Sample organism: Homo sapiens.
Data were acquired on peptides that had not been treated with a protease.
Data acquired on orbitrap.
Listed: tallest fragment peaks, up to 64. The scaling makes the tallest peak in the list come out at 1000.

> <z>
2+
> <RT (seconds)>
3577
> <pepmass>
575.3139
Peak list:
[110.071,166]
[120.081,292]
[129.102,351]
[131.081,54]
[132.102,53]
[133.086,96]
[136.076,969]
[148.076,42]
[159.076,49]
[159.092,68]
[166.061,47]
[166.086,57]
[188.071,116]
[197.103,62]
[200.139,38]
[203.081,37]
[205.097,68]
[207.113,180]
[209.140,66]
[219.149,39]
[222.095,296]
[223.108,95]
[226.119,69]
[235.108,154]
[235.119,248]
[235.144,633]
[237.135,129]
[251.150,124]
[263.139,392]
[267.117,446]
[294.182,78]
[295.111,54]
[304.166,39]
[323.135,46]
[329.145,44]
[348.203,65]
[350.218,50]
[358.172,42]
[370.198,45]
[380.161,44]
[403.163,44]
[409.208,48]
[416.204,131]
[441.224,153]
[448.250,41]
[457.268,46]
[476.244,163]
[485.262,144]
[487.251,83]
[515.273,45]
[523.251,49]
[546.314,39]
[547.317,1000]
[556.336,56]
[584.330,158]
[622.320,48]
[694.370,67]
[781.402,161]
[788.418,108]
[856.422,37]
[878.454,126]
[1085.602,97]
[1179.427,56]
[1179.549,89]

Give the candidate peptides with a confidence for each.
{"VYVPHIHVW": 0.90}

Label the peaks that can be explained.
110.071: H immonium
136.076: Y immonium
159.092: W immonium
205.097: y1
235.144: a2
263.139: b2
304.166: y2
348.203: internal PHI
350.218: internal IHV
441.224: y3
485.262: internal PHIH
584.330: internal PHIHV
788.418: y6
Apparently also in the isolation window: MYSFVNDKF [z=2] - y1 166.086, y2 294.182, b2 295.111, y3 409.208, y4 523.251, y5 622.320, y7 856.422